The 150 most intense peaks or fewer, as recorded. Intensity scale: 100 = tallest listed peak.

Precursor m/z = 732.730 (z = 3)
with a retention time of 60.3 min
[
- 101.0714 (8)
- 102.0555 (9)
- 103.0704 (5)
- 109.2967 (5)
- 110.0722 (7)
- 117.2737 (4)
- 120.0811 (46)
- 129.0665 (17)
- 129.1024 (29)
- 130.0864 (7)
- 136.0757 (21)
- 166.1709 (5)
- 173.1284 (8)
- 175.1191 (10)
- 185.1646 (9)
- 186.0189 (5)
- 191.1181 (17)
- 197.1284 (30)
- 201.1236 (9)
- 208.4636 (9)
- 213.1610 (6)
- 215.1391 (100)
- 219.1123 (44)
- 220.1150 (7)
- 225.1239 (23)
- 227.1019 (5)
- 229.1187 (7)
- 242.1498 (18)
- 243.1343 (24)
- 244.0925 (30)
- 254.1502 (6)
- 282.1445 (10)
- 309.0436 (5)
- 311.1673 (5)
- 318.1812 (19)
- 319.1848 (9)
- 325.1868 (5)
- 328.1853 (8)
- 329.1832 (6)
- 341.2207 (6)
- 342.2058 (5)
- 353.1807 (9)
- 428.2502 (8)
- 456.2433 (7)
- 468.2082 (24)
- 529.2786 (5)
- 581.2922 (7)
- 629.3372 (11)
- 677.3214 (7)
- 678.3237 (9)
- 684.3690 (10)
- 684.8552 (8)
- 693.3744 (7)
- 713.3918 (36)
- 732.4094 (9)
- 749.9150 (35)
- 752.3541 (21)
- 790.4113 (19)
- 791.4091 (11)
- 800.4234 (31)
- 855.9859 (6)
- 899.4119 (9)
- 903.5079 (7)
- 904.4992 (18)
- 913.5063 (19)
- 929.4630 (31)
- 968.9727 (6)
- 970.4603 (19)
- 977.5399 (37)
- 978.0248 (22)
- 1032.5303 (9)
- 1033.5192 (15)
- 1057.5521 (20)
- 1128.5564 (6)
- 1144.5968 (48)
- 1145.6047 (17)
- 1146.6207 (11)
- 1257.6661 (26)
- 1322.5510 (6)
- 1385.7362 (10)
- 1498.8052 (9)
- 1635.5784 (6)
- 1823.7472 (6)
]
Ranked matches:
1. EIGADLVLQISKESPQEIAR, probable, 90%
Chemical formula: C95H162N26O33; Share of listed intensity explained: 59%; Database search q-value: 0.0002; Measured neutral mass: 2195.168 Da
Peak assignments: [(175.1191, "y1 +R"), (713.3918, "y6"), (800.4234, "y7 +S"), (929.4630, "y8 +E"), (1057.5521, "y9 +K"), (529.2786, "y9(2+)"), (1144.5968, "y10 +S"), (1257.6661, "y11 +I"), (629.3372, "y11(2+)"), (1385.7362, "y12 +Q"), (693.3744, "y12(2+)"), (1498.8052, "y13 +L"), (749.9150, "y13(2+)"), (855.9859, "y15(2+) +LV"), (913.5063, "y16(2+) +D"), (977.5399, "y18(2+) +GA"), (243.1343, "b2 +EI"), (342.2058, "y3-NH3"), (684.3690, "y12-H2O(2+)"), (684.8552, "y12-NH3(2+)"), (904.4992, "y16-H2O(2+)"), (225.1239, "b2-H2O"), (282.1445, "b3-H2O"), (353.1807, "b4-H2O"), (468.2082, "b5-H2O"), (581.2922, "b6-H2O"), (102.0555, "a1"), (215.1391, "a2"), (129.0665, "int GA"), (173.1284, "int IS-CO"), (185.1646, "int LV-CO"), (201.1236, "int IS"), (213.1610, "int LV"), (229.1187, "int DL"), (242.1498, "int LQ"), (244.0925, "int GAD"), (328.1853, "int DLV"), (329.1832, "int QIS"), (101.0714, "Imm-Q"), (1145.6047, "y10 M+1")]

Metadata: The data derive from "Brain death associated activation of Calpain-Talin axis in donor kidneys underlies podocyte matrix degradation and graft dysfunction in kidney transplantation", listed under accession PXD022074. The biological material was derived from Homo sapiens. Sample conditions: run type: fraction series; material: kidney cortex biopsy, pooled; fraction: gel slice 16. Protein cleavage by trypsin. The instrument used was Q Exactive HF.